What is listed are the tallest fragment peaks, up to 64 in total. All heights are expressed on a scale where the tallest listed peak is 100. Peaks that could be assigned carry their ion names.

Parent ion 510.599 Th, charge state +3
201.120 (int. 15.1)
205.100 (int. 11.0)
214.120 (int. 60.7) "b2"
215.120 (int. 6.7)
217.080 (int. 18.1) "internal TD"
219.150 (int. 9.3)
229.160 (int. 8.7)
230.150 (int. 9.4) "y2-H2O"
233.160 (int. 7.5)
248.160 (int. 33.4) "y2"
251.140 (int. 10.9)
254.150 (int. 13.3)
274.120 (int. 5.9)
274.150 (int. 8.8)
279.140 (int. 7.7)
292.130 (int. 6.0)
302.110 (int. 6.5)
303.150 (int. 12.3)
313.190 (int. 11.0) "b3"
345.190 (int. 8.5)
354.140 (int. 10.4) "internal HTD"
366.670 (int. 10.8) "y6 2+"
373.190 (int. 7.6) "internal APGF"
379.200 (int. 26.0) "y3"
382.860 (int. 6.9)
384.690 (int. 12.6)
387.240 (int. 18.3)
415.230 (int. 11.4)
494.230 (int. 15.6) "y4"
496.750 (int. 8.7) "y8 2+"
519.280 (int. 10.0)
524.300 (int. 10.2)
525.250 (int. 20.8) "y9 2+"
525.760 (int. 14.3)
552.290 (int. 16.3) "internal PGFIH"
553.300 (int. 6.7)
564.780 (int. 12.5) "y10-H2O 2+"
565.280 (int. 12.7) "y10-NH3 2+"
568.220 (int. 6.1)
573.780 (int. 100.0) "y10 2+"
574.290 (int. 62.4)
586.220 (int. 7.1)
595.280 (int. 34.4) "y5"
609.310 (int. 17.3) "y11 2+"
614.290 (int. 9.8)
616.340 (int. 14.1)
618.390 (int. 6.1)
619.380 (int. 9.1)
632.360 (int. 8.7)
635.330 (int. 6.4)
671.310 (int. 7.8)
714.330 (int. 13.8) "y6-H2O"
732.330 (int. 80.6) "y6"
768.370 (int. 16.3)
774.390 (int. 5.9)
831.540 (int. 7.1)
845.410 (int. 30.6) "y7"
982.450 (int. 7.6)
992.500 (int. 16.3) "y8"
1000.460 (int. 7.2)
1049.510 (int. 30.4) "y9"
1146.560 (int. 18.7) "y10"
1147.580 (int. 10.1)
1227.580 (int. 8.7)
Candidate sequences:
1) NVVAPGFIHTDMTK	firm
Theoretical neutral mass: 1528.7708 Da; Intensity explained: 59%; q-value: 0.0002; Protein: 3-oxoacyl-[acyl-carrier-protein] reductase (Cbr4, Q7TS56); Organism: Rattus norvegicus; Measured neutral mass: 1528.775 Da

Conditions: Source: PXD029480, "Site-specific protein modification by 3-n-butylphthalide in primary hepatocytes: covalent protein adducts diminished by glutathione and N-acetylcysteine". The origin of the sample is Rattus norvegicus. Proteolytic enzyme: trypsin. Acquired on Q Exactive HF-X.